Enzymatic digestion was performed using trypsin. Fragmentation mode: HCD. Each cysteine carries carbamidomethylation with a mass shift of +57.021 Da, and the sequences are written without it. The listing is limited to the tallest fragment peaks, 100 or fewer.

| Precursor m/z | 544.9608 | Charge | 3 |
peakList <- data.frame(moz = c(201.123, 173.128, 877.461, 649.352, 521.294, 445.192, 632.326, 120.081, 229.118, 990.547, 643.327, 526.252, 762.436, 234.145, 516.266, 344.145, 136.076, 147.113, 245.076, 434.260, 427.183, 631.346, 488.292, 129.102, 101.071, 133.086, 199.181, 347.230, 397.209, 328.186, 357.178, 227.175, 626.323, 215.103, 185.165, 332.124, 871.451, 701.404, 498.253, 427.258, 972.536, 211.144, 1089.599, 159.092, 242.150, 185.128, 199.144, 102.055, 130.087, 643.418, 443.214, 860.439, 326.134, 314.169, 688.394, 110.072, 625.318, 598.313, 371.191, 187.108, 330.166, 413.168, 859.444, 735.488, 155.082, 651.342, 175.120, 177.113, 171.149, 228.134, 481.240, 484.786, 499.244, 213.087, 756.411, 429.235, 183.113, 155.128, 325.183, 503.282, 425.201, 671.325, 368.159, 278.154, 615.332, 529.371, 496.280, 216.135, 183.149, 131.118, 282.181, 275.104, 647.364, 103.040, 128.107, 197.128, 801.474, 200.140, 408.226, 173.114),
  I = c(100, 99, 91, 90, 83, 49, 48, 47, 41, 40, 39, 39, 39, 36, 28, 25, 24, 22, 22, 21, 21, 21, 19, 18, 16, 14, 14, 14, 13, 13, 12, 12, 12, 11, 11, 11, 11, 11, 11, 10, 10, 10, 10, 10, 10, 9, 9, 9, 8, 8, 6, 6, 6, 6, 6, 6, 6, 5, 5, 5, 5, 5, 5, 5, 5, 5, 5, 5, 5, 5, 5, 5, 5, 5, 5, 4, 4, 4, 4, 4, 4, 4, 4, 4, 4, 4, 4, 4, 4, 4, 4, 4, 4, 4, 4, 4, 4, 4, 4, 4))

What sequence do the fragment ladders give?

Precursor m/z = 544.9608, charge = 3+, neutral mass = 1631.861 Da.

Reading the y ions from the C-terminus, with water plus a proton (19.018) as the start:
y1 147.113: +128.095 = K
y2 234.145: +87.032 = S
y3 347.230: +113.085 = L/I
y4 434.260: +87.030 = S
y5 521.294: +87.034 = S
y6 649.352: +128.058 = Q
y7 762.436: +113.084 = L/I
y8 877.461: +115.025 = D
y9 990.547: +113.086 = L/I
Gap between the last y ion and the whole peptide (MH+): 642.32 = a gap, not read here

Series: b; read from: N-terminus; start: a proton (1.007):
b2 201.123: +200.116 = a gap that fits L/I + S, or T + V (order open)
b3 330.166: +129.043 = E
b4 445.192: +115.026 = D
b6 643.327: +198.135 = a mass that would fit V + V
b7 756.411: +113.084 = L/I
b8 871.451: +115.040 = D

These steps get as far as <200.116>ED<198.135>LDLQSSLSK, leaving the gaps open. L = Leu or Ile.

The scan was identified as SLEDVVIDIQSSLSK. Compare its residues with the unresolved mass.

200.116: SL, 200.116 by calculation
198.135: VV, 198.137 by calculation
Its calculated mass is 1631.862 Da, and the precursor gives 1631.861.

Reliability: near certain
Peak labels: 101.07 (immonium Q); 102.06 (immonium E); 129.10 (y_1-H2O); 130.09 (y_1-NH3); 147.11 (y_1); 171.15 (internal-VV-CO); 173.13 (a_2); 183.11 (b_2-H2O); 187.11 (internal-DV-CO); 199.14 (internal-VV); 201.12 (b_2); 215.10 (internal-DV); 216.14 (y_2-H2O); 229.12 (internal-ID); 234.15 (y_2); 242.15 (internal-IQ); 245.08 (internal-ED); 314.17 (internal-DVV); 325.18 (y_6²⁺); 326.13 (internal-EDV-H2O); 328.19 (internal-VID); 330.17 (b_3); 344.15 (internal-EDV); 347.23 (y_3); 357.18 (internal-DIQ); 427.18 (b_4-H2O); 427.26 (internal-DVVI); 434.26 (y_4); 443.21 (internal-EDVV); 445.19 (b_4); 503.28 (y_5-H2O); 521.29 (y_5); 526.25 (b_5-H2O); 615.33 (a_6); 625.32 (b_6-H2O); 631.35 (y_6-H2O); 632.33 (y_6-NH3); 643.33 (b_6); 649.35 (y_6); 756.41 (b_7); 762.44 (y_7); 859.44 (y_8-H2O); 860.44 (y_8-NH3); 871.45 (b_8); 877.46 (y_8); 972.54 (y_9-H2O); 990.55 (y_9)